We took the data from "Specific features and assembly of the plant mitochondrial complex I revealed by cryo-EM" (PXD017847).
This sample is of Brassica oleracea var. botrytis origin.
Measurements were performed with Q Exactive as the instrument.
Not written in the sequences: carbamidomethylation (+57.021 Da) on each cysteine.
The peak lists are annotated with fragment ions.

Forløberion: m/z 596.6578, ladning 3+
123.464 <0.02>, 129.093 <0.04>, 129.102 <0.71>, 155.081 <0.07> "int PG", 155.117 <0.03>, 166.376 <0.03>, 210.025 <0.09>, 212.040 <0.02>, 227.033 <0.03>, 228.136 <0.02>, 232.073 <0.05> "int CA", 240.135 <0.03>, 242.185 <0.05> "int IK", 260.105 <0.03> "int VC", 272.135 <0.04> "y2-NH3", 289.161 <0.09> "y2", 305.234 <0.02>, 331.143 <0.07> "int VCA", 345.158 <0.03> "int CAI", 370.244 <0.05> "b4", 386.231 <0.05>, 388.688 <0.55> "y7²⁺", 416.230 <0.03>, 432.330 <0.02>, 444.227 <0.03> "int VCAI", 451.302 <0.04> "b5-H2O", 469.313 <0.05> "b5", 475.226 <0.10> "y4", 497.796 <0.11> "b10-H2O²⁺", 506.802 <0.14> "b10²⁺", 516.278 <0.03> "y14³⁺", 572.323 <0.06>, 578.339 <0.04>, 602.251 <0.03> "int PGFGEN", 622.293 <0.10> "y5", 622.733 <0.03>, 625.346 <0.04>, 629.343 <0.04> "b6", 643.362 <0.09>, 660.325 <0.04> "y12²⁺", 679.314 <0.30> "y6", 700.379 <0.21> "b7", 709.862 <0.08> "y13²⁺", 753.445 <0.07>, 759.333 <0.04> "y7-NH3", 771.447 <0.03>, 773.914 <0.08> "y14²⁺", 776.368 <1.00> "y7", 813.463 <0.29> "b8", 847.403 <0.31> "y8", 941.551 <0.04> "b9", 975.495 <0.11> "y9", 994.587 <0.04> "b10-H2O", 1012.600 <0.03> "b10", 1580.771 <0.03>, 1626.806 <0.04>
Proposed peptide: AGIKVCAIKAPGFGENR
Probability correct: 99%
Modified residues: only the fixed ones; Chemical formula: C78H130N24O22S; Calculated mass: 1786.9512 Da; Precursor error: +0.2 ppm; Share of listed intensity explained: 73%; Bond coverage: 12 of 16; Stretches of unproven order: A1-I3, G14-E15, N16-R17